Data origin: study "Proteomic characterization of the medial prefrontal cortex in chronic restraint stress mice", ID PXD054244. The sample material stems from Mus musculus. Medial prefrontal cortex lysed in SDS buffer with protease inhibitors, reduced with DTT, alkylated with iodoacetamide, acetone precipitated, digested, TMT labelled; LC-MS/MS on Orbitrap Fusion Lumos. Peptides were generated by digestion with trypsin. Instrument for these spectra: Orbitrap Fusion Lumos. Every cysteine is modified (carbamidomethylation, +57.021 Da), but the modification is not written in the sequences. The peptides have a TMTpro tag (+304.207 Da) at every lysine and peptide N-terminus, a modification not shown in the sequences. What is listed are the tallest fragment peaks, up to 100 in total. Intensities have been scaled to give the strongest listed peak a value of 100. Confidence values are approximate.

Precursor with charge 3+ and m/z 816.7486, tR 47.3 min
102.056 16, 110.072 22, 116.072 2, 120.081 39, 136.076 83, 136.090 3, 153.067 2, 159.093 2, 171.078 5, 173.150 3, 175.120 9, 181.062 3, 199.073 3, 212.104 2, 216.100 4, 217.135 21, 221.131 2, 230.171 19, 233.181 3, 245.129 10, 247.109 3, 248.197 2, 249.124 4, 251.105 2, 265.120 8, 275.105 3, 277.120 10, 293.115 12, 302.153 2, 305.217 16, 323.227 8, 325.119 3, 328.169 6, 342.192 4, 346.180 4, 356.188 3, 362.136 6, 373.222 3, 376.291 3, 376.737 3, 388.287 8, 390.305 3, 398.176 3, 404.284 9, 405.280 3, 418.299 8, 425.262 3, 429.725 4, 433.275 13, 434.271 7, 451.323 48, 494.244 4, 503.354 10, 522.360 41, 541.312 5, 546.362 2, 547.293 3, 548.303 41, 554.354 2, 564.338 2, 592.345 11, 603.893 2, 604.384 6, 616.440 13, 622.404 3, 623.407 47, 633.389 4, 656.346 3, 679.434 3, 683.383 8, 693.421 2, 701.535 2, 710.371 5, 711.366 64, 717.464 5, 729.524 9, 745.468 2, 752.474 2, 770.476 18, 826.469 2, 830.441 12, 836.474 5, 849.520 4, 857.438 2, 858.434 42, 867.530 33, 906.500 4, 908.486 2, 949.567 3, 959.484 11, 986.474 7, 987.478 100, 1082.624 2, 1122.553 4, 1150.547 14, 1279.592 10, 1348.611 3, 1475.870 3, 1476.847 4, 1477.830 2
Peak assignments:
451.323,y1
522.360,y2
623.407,y3
770.476,y4
867.530,y5
434.271,y5++
1082.624,y7
433.275,b1
548.303,b2
711.366,b3
858.434,b4
987.478,b5
1150.547,b6
1279.592,b7
376.737,y4-H2O++
849.520,y5-H2O
425.262,y5-H2O++
1348.611,b8-H2O
405.280,a1
830.441,a4
959.484,a5
1122.553,a6
212.104,int(NP)
216.100,int(TN)
217.135,int(PF-CO)
221.131,int(FT-CO)
245.129,int(PF)
249.124,int(FT)
265.120,int(EY-CO)
275.105,int(EY-H2O)
277.120,int(FE)
293.115,int(EY)
328.169,int(PFT-H2O)
346.180,int(PFT)
102.056,imm. E
120.081,imm. F
136.076,imm. Y
305.217,intact tag
Best candidate: QDYFEYESTNPFTAK
Estimated probability: 0.99
Formula: C100[13C]14H164N20[15N]4O35
Precursor error: +4.0 ppm
Bonds covered: 13 of 14
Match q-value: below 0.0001
Species: Mus musculus
Residues whose order the peaks leave open: T9-N10